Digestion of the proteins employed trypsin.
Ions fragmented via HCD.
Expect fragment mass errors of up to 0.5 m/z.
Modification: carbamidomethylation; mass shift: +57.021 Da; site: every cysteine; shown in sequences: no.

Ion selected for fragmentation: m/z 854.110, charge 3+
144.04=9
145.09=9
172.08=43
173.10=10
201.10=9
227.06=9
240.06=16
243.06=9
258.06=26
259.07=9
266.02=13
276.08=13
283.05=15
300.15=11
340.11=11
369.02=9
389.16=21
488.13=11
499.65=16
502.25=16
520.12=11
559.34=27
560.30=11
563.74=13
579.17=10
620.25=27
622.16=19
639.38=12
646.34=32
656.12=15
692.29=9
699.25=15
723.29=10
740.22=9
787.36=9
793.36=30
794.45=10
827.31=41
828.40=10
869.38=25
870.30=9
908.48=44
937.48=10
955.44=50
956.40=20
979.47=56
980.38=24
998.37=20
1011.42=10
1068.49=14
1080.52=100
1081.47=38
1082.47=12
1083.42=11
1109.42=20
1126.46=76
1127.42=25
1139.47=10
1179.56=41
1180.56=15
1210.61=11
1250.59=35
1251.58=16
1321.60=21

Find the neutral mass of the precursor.
Multiplying (m/z − 1.00728) by 3 gives a neutral mass of 2559.308 Da.

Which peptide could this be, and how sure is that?
[+43.0058]-QKPELTEEQLAAVTADFSGLLEK
Confidence: high, 90%
Other possibilities: none in contention

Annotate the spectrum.
1080.52: y10, 1126.46: b9, 979.47: y9, 908.48: y8, 172.08: b1, 1179.56: y11, 827.31: b15++, 1081.47: y10 isotope, 1250.59: y12, 646.34: y6, 793.36: y7, 620.25: b10++, 559.34: y5, 258.06: y2-H2O, 869.38: b7, 1127.42: b9 isotope, 1321.60: y13, 389.16: y3, 998.37: b8, 1109.42: b9-NH3, 499.65: b8++, 1251.58: y12 isotope, 502.25: y4, 1180.56: y11 isotope, 656.12: b11++, 283.05: b2-NH3, 276.08: y2, 563.74: b9++, 639.38: b5, 560.30: y5 isotope, 300.15: b2, 723.29: b6-NH3, 794.45: y7 isotope, 870.30: b7 isotope, 144.04: a1

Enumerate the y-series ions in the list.
y2, y3, y4, y5, y6, y7, y8, y9, y10, y11, y12 and y13.

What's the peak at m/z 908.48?
That peak, m/z 908.48, is y8: the last 8 residues (DFSGLLEK), charge 1+.